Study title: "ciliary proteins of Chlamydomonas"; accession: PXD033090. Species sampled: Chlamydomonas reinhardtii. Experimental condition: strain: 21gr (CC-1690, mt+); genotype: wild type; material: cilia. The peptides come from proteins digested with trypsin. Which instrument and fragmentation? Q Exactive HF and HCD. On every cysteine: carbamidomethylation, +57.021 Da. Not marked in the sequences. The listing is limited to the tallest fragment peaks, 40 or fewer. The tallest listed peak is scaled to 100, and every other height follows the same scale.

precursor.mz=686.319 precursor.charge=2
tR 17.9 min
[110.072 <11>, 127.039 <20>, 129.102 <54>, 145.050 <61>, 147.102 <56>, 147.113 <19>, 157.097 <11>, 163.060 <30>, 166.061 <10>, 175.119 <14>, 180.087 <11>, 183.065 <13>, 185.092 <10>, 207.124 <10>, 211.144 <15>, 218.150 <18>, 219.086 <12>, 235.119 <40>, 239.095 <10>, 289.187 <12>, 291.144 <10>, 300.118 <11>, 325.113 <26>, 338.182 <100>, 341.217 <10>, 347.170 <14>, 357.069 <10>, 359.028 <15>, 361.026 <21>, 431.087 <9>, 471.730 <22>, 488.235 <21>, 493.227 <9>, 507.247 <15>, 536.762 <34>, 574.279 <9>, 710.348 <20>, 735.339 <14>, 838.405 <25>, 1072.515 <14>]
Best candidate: SPDPHQSLGDYR, 0.99
Modifications: none
Chemical formula: C58H86N18O21
Matched intensity: 32%
Backbone bonds with an ion: 7 of 11
Species: Chlamydomonas reinhardtii
Order taken from the database: S1-P2, S7-D10
Explained peaks: 110.07 -> imm H; 157.10 -> a2; 175.12 -> y1; 185.09 -> b2; 300.12 -> b3; 338.18 -> y2; 488.24 -> y8(2+); 536.76 -> y9(2+); 710.35 -> y6; 838.41 -> y7; 1072.52 -> y9